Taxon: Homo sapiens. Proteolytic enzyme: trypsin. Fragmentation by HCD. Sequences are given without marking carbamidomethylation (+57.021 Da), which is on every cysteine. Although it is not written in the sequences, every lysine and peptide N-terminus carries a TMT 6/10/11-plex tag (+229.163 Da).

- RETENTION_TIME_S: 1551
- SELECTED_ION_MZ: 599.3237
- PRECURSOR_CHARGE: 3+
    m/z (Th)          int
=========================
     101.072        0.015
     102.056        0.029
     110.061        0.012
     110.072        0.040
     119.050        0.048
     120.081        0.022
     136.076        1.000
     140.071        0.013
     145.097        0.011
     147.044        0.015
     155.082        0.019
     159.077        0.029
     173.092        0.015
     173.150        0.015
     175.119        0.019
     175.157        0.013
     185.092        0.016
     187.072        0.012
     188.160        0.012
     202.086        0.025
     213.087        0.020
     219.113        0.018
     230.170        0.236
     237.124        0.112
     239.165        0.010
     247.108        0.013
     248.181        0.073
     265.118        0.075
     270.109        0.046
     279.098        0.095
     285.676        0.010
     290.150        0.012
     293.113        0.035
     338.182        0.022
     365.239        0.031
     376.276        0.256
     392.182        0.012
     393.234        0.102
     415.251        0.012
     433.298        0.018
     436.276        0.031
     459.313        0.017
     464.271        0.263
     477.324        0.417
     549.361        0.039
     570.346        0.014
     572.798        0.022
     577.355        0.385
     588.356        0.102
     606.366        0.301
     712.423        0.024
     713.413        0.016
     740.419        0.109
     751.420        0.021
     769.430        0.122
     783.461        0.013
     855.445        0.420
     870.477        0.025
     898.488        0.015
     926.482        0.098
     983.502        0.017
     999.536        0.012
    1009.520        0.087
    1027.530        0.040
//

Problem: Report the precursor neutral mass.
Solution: Mass (neutral) 1794.949 Da, computed as (m/z − 1.00728) × 3.

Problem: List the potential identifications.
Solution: YALYDATYETK 0.99

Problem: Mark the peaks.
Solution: imm. E at 102.06; imm. Y at 136.08; internal AT-CO at 145.10; internal AT-H2O at 155.08; internal DA-CO at 159.08; internal AT at 173.09; internal DA at 187.07; intact tag at 230.17; internal TY-CO at 237.12; y(2)^2 at 239.17; internal TY-H2O at 247.11; internal TY at 265.12; internal YD at 279.10; internal YE at 293.11; a(1) at 365.24; y(1) at 376.28; internal LYD at 392.18; b(1) at 393.23; a(2) at 436.28; y(2)-H2O at 459.31; b(2) at 464.27; y(2) at 477.32; a(3) at 549.36; b(3) at 577.36; y(3)-H2O at 588.36; y(3) at 606.37; a(4) at 712.42; b(4) at 740.42; y(4)-H2O at 751.42; y(4) at 769.43; b(5) at 855.45; y(5) at 870.48; a(6) at 898.49; b(6) at 926.48; a(7) at 999.54; b(7)-H2O at 1009.52; b(7) at 1027.53

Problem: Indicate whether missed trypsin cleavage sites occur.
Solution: None.

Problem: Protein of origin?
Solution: Cofilin-1 (CFL1, P23528), residues 82 to 92 (not unique: other genes encoding it, 1).

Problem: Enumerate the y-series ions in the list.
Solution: y1, y2, y3, y4 and y5.